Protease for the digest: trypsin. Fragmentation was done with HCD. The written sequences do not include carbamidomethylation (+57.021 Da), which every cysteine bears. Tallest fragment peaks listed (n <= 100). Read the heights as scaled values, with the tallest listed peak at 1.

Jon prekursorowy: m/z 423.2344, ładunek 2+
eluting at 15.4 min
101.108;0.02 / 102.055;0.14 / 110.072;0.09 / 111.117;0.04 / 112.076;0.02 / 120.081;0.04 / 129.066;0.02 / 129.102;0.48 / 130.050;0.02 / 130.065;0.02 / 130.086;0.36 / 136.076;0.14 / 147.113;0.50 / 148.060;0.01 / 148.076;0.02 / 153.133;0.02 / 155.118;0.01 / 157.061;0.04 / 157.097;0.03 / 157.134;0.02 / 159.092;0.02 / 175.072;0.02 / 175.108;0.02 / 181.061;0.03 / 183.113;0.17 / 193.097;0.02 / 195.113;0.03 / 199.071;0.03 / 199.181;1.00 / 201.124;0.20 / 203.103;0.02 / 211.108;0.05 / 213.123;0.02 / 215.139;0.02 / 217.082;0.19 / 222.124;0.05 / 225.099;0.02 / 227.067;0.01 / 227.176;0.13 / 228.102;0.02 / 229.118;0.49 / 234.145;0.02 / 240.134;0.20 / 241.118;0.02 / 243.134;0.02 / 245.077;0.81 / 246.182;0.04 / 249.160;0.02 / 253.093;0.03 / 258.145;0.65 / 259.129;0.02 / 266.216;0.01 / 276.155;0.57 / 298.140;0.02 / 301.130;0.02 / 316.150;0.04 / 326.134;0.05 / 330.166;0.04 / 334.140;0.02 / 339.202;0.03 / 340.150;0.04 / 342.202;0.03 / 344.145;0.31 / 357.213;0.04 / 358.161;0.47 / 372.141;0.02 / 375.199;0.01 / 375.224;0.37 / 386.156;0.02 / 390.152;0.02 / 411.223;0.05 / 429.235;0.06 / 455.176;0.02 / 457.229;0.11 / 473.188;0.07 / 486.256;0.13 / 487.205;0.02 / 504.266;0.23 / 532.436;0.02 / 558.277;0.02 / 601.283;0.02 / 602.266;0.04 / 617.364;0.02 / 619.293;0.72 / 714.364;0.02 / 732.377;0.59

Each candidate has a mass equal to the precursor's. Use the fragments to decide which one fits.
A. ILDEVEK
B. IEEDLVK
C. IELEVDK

A (ILDEVEK). Match counts for b and y ions: 8 for A, 5 for B and 3 for C.

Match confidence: 99%
Peak annotations: imm. K 101.11, imm. E 102.06, y1-H2O 129.10, y1-NH3 130.09, y1 147.11, a2 199.18, LD-CO internal 201.12, DE-CO internal 217.08, DE-H2O internal 227.07, b2 227.18, LD internal 229.12, DE internal 245.08, y2-H2O 258.15, y2-NH3 259.13, y2 276.16, DEV-H2O internal 326.13, LDE-H2O internal 340.15, b3 342.20, DEV internal 344.15, y3-H2O 357.21, LDE internal 358.16, y3 375.22, LDEV internal 457.23, DEVE internal 473.19, y4-H2O 486.26, y4 504.27, y5-H2O 601.28, y5-NH3 602.27, y5 619.29, y6-H2O 714.36, y6 732.38